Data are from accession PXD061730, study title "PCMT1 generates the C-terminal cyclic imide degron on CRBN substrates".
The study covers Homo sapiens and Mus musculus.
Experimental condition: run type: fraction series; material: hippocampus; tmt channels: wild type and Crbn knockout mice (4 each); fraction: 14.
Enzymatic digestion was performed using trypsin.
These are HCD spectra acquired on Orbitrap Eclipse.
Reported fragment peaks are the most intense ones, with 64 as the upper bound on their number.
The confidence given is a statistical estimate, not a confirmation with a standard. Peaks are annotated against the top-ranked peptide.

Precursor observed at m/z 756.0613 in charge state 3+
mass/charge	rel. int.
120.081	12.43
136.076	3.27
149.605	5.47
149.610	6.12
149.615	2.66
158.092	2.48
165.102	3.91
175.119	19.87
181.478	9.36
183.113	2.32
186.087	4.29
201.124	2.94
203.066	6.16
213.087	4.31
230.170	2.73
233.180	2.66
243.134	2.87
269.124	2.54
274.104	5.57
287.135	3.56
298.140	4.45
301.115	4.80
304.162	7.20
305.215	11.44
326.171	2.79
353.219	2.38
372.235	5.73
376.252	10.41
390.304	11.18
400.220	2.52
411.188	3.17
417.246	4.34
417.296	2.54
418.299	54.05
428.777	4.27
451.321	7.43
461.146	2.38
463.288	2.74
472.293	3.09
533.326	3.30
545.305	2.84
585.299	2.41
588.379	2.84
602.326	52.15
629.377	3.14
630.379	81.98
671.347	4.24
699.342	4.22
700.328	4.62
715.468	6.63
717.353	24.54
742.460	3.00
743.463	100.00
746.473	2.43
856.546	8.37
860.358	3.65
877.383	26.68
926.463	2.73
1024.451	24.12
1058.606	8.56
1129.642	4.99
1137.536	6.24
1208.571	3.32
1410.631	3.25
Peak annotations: [(175.119, "y1"), (304.162, "y2"), (417.246, "y3"), (545.305, "y4"), (602.326, "y5"), (717.353, "y6"), (877.383, "y7"), (1024.451, "y8"), (1137.536, "y9"), (1208.571, "y10"), (1410.631, "y12"), (418.299, "b1"), (630.379, "b3"), (743.463, "b4"), (856.546, "b5"), (1058.606, "b7"), (1129.642, "b8"), (158.092, "y1-NH3"), (287.135, "y2-NH3"), (400.220, "y3-NH3"), (585.299, "y5-NH3"), (699.342, "y6-H2O"), (700.328, "y6-NH3"), (860.358, "y7-NH3"), (390.304, "a1"), (715.468, "a4"), (183.113, "internal IS-H2O"), (186.087, "internal GQ"), (201.124, "internal IS"), (203.066, "internal SD"), (213.087, "internal PD"), (243.134, "internal IE"), (274.104, "internal SDA"), (301.115, "internal N[Deamidated]GQ"), (326.171, "internal PDL"), (461.146, "internal C[Carbamidomethyl]N[Deamidated]GQ"), (120.081, "immonium F"), (305.215, "tag ion")]
First choice: [TMTpro]-LPDLISDALFC[Carbamidomethyl]N[Deamidated]GQIER
Confidence in the match: 0.99
Formula: C93[13C]7H161N23[15N]2O32S; Error: -0.7 ppm; Explained intensity: 83%; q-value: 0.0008; Measured neutral mass: 2265.162 Da; Residues whose order the peaks leave open: P2-D3, S6-D7